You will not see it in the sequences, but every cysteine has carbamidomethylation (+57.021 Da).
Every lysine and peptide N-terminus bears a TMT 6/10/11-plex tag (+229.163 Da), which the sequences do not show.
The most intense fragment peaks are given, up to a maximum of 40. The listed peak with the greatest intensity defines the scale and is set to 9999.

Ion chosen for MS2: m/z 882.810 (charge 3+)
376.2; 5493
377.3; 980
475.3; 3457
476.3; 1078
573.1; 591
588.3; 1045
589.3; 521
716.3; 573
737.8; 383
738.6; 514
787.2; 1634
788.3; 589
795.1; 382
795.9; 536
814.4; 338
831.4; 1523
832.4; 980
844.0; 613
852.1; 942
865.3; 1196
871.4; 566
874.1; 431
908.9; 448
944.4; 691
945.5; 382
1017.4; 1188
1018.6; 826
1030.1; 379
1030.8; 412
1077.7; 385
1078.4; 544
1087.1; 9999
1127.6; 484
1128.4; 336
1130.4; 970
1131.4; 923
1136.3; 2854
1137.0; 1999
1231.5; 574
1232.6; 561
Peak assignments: [(376.2, "y(1)"), (377.3, "y(1) isotope"), (475.3, "y(2)"), (476.3, "y(2) isotope"), (573.1, "b(3)"), (588.3, "y(3)"), (589.3, "y(3) isotope"), (716.3, "y(4)"), (737.8, "b(11) 2+"), (787.2, "b(5)"), (788.3, "b(5) isotope"), (814.4, "y(5)-NH3"), (831.4, "y(5)"), (832.4, "y(5) isotope"), (852.1, "b(13) 2+"), (944.4, "y(6)"), (945.5, "y(6) isotope"), (1017.4, "b(7)"), (1018.6, "b(7) isotope"), (1030.1, "b(16) 2+"), (1130.4, "b(8)"), (1136.3, "b(18) 2+"), (1231.5, "b(9)"), (1232.6, "b(9) isotope")]
Top candidate: DDLDVTELTNEDLLDQLVK
Confidence: 99%
Chemical formula: C109[13C]8H194N24[15N]2O42
Calculated mass: 2645.4053 Da
Matched intensity: 59%
Protein: Lamina-associated polypeptide 2, isoform alpha (TMPO, P42166)
Position in protein: 108-126
Measured neutral mass: 2645.408 Da
Residues whose order the peaks leave open: D1-L3, D4-V5, T6-E7, N10-E11, D12-L13

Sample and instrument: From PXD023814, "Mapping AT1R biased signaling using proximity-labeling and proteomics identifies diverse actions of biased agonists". Taxon: Homo sapiens. Doxycycline-induced AT1R-APEX cells, biotin-phenol/H2O2 labeling, TCA precipitation, streptavidin enrichment, LysC/trypsin on-bead digestion, SL-TMT labeling and pooling, Sep-Pak C18; Orbitrap Fusion / Fusion Lumos LC-MS/MS. The sample: material: cells (streptavidin-enriched proximity-labeled proteins); genotype: doxycycline-inducible AT1R-APEX overexpression; extract: biotin-streptavidin enrichment; method: TMT multiplexed labeling, Orbitrap. The protein sample was treated with trypsin for digestion. Fragmented using CID. Fragment masses are of low resolution, good to about 0.5 m/z.